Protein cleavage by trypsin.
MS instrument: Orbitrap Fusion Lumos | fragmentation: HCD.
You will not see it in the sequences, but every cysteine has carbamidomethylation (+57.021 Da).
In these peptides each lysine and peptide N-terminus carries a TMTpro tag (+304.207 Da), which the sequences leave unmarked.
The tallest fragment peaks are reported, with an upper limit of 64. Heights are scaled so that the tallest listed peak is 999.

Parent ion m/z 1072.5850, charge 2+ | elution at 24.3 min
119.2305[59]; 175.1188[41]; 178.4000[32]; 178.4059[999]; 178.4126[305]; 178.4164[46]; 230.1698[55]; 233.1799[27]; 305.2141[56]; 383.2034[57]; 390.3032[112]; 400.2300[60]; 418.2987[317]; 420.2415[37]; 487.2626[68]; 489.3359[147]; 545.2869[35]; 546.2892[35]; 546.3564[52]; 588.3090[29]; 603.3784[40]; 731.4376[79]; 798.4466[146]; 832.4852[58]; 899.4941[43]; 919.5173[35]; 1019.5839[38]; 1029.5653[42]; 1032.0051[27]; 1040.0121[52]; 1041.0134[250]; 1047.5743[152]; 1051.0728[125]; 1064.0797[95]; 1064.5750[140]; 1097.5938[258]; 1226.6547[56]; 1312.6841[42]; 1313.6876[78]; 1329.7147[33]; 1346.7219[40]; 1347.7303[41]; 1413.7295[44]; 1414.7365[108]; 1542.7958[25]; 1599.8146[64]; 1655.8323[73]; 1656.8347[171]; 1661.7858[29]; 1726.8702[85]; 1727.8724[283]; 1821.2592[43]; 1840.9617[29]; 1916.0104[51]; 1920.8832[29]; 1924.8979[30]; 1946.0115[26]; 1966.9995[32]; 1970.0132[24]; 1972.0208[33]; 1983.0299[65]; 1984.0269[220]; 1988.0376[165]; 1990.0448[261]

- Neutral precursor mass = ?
  By the relation M = (m/z − 1.00728) × 2, M is 2143.155 Da.

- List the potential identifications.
  LAGGQTSQPTTPLTSPQR
Assignment confidence: 0.99

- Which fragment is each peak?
  418.30 is b1, 1097.59 is y10, 1047.57 is b8, 489.34 is b2, 798.45 is y7, 1064.58 is precursor-NH3++ isotope, 390.30 is a1, 1064.08 is precursor-NH3++, 1726.87 is y17, 731.44 is b5, 1655.83 is y16, 487.26 is y4, 400.23 is y3, 832.49 is b6, 383.20 is y3-NH3, 305.21 is whole tag, 546.36 is b3, 1413.73 is y13, 899.49 is y8, 1029.57 is b8-H2O, 1312.68 is y12, 1347.73 is b11 isotope, 175.12 is y1, 603.38 is b4, 1346.72 is b11, 1019.58 is a8, 919.52 is b7, 588.31 is y5

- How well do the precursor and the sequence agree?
  Against the calculated m/z of 1072.5852, the error is -0.2 ppm.

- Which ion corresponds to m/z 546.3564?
  You are looking at b3 at m/z 546.3564, which corresponds to the first 3 residues (LAG), charge 1+.